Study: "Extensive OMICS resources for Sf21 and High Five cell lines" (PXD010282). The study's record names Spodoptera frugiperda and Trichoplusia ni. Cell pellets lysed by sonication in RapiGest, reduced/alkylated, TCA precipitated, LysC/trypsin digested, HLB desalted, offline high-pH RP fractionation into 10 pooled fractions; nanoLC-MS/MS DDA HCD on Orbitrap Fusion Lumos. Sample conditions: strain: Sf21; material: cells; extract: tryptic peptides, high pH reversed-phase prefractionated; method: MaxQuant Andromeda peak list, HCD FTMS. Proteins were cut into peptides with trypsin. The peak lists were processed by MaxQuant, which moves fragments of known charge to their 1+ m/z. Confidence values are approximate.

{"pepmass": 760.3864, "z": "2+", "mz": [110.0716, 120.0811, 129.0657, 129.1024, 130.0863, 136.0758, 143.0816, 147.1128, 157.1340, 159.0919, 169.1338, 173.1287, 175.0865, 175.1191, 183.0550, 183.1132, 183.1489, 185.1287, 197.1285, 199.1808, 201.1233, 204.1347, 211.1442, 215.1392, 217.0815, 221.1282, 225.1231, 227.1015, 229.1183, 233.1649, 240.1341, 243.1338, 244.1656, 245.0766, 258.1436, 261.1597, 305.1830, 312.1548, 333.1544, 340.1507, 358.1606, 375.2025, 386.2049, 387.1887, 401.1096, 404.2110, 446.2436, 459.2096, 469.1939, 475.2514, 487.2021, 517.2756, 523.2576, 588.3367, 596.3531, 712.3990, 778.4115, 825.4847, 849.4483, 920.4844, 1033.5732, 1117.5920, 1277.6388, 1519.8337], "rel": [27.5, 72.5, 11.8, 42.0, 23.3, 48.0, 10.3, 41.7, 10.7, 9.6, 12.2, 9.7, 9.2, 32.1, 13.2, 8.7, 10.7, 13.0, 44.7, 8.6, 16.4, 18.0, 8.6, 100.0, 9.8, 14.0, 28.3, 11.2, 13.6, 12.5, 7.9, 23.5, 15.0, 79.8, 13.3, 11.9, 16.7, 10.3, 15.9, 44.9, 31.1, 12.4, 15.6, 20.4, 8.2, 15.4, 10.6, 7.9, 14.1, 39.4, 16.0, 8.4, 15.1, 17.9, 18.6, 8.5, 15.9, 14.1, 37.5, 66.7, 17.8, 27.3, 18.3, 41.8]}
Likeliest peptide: EIDEIAAW(kyn)LAQEK
Match confidence: high
Modifications: oxidation to kynurenine on W8 | Elemental formula: C67H106N16O24 | Calculated monoisotopic mass: 1518.7566 Da | Precursor error: +1.1 ppm | Intensity explained: 60% | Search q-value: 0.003 | Order not shown by the fragments: E1-I2, Q11-E12
Assigned peaks: {"129.10": "y1-H2O", "130.09": "y1-NH3", "143.08": "int. AA", "147.11": "y1", "157.13": "int. IA-CO", "159.09": "imm(W)", "185.13": "int. IA", "201.12": "int. ID-CO", "215.14": "a2", "217.08": "int. DE-CO", "225.12": "b2-H2O", "229.12": "int. ID", "243.13": "b2", "245.08": "int. DE", "258.14": "y2-H2O", "333.15": "int. AAW(kyn)", "340.15": "b3-H2O", "358.16": "b3", "375.20": "int. AW(kyn)L", "386.20": "y3-H2O", "387.19": "y3-NH3", "404.21": "y3", "446.24": "int. IAAW(kyn)", "459.21": "a4", "469.19": "b4-H2O", "475.25": "y4", "487.20": "b4", "588.34": "y5", "778.41": "y6", "849.45": "y7", "920.48": "y8", "1033.57": "y9", "1277.64": "y11"}